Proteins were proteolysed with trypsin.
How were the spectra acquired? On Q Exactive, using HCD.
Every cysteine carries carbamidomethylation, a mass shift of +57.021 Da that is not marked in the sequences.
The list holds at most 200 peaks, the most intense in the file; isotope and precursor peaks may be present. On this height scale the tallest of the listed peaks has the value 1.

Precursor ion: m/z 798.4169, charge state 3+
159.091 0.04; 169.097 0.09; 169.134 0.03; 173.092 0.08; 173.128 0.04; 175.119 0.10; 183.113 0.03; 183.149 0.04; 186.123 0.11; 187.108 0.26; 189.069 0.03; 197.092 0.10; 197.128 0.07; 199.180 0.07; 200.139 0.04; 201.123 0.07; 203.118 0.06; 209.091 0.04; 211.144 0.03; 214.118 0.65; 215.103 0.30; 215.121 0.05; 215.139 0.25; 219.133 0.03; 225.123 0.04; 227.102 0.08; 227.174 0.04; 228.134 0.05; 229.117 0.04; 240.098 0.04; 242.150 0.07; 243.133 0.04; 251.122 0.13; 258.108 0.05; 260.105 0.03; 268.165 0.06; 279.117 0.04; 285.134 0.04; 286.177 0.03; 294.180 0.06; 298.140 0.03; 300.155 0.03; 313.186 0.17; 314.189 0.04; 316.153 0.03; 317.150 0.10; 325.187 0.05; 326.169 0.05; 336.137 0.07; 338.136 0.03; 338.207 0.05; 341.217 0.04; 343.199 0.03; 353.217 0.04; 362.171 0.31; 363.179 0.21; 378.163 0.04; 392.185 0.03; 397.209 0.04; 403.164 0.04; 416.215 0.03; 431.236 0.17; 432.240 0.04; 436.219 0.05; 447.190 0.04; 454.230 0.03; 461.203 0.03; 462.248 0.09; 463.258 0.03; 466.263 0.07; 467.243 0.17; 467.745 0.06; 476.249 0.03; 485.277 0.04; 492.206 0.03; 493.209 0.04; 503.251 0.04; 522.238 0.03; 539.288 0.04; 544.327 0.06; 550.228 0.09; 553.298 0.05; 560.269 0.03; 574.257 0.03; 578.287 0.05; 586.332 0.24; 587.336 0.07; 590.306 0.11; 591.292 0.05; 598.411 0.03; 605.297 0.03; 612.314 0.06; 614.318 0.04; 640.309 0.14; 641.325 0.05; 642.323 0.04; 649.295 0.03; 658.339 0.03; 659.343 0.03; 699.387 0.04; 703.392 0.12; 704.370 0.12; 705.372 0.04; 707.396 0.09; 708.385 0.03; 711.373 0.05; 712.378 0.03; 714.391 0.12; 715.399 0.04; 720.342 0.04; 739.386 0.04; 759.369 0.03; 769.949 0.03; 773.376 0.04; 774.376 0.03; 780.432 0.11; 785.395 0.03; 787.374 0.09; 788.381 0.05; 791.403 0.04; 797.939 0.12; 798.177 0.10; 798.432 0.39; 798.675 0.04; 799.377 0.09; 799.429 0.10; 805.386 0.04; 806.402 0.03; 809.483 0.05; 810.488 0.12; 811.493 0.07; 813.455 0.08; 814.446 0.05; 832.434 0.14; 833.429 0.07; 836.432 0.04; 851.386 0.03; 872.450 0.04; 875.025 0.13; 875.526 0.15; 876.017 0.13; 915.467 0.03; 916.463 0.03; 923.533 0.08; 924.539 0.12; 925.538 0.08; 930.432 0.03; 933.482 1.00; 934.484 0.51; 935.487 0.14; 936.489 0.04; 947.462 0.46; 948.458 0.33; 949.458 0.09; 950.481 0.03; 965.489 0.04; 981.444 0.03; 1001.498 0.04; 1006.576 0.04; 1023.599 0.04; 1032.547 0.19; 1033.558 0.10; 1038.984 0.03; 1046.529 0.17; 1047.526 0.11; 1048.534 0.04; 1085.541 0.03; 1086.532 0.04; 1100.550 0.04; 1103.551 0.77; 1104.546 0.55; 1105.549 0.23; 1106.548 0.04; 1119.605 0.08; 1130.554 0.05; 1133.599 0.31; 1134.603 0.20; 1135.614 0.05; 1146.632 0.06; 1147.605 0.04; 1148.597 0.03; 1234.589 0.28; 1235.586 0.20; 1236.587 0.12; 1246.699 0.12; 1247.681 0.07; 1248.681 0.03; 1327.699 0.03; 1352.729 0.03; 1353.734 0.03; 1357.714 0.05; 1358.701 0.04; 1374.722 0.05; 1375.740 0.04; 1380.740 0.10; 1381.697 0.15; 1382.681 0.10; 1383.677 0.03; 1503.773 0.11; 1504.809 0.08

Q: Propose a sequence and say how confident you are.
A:
1. VNVYDLSVEQLTVPEYLHFK - 99%

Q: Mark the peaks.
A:
| m/z | ion |
|---|---|
| 933.482 | y7 |
| 214.118 | b2 |
| 934.484 | y7 isotope |
| 1133.599 | y9 |
| 1134.603 | y9 isotope |
| 1032.547 | y8 |
| 431.236 | y3 |
| 313.186 | b3 |
| 467.243 | y7 2+ |
| 640.309 | internal PEYLH |
| 935.487 | y7 2nd isotope |
| 1246.699 | y10 |
| 704.370 | b6 |
| 186.123 | a2 |
| 1503.773 | y12 |
| 1033.558 | y8 isotope |
| 197.092 | b2-NH3 |
| 787.374 | internal PEYLHF |
| 707.396 | y5 |
| 544.327 | y4 |
| 294.180 | y2 |
| 467.745 | y7 2+ isotope |
| 788.381 | internal PEYLHF isotope |
| 1135.614 | y9 2nd isotope |
| 215.121 | b2 isotope |
| 1374.722 | y11 |
| 1130.554 | b10-NH3 |
| 325.187 | internal QLT-H2O |
| 1357.714 | y11-NH3 |
| 326.169 | internal VPE |
| 432.240 | y3 isotope |
| 836.432 | y6 |
| 773.376 | b7-H2O |
| 378.163 | internal VYD |
| 1001.498 | b9-H2O |
| 872.450 | b8-H2O |
| 936.489 | y7 3rd isotope |
| 791.403 | b7 |
| 705.372 | b6 isotope |
| 1147.605 | y19 2+ |
| 503.251 | internal PEYL |
| 314.189 | b3 isotope |
| 915.467 | y7-H2O |
| 492.206 | internal NVYD |
| 774.376 | b7-H2O isotope |
| 916.463 | y7-H2O isotope |
| 950.481 | y16-H2O 2+ |
| 343.199 | internal QLT |
| 476.249 | b4 |
| 574.257 | b5-NH3 |

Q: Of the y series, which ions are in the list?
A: y2, y3, y4, y5, y6, y7, y8, y9, y10, y11, y12 and y19.

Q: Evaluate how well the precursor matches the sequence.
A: Expected m/z 798.4178; deviation -1.1 ppm.

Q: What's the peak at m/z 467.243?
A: That peak, m/z 467.243, is y7 2+: the last 7 residues (PEYLHFK), charge 2+.

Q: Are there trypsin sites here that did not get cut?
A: No site was missed.